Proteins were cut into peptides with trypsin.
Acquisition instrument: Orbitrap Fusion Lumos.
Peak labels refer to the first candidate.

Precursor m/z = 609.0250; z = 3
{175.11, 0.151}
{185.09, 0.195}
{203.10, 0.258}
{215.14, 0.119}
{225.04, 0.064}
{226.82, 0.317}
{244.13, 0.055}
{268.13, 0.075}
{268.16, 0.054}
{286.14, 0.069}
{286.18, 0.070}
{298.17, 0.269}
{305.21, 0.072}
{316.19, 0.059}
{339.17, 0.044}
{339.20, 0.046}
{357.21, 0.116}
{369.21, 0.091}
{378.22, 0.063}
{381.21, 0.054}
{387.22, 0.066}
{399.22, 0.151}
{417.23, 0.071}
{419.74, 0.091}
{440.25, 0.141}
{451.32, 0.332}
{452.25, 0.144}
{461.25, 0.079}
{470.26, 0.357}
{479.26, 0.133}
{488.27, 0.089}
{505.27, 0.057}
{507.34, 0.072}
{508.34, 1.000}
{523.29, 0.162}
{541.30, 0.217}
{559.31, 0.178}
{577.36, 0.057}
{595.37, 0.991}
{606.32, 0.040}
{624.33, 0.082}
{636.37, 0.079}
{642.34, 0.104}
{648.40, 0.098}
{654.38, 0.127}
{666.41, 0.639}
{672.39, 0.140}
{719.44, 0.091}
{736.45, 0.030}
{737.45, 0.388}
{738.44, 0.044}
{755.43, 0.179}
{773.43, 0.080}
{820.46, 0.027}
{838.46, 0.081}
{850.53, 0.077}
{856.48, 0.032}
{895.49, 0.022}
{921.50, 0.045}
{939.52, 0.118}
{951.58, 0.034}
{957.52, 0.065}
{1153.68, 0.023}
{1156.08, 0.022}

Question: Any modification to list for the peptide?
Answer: Yes, the peptide has a TMTpro tag on K16.

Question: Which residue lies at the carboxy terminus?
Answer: That is lysine (K).

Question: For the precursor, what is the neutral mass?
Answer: The calculation (m/z − 1.00728) × 3 returns 1824.053 Da.

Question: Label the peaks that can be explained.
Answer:
y1+ 451.32
y2+ 508.34
y3+ 595.37
y4+ 666.41
y5+ 737.45
y6+ 850.53
y7+ 951.58
y9+ 1153.68
b2+ 203.10
b3+ 316.19
b4+ 417.23
b5+ 488.27
b6+ 559.31
b7+ 672.39
b8+ 773.43
y3-H2O+ 577.36
y4-H2O+ 648.40
y5-H2O+ 719.44
b2-H2O+ 185.09
b3-H2O+ 298.17
b4-H2O+ 399.22
b5-H2O+ 470.26
b6-H2O+ 541.30
b7-H2O+ 654.38
b9-H2O+ 856.48
b10-H2O+ 957.52
a2+ 175.11
internal-TL 215.14
internal-TAA 244.13
internal-LTA-H2O 268.16
internal-LTA 286.18
internal-LTAA 357.21
internal-TLTA 387.22
cleaved tag 305.21

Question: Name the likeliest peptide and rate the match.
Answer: TTLTAAITTTLAASGK[TMTpro] (very high)

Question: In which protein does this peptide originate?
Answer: Elongation factor Tu (tuf, Q6MJ00), residues 26 to 41.

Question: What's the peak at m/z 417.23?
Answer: The ion at m/z 417.23 is b4+, corresponding to the first 4 residues (TTLT), charge 1+.

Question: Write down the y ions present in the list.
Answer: y1, y2, y3, y4, y5, y6, y7 and y9.

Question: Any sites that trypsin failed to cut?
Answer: None.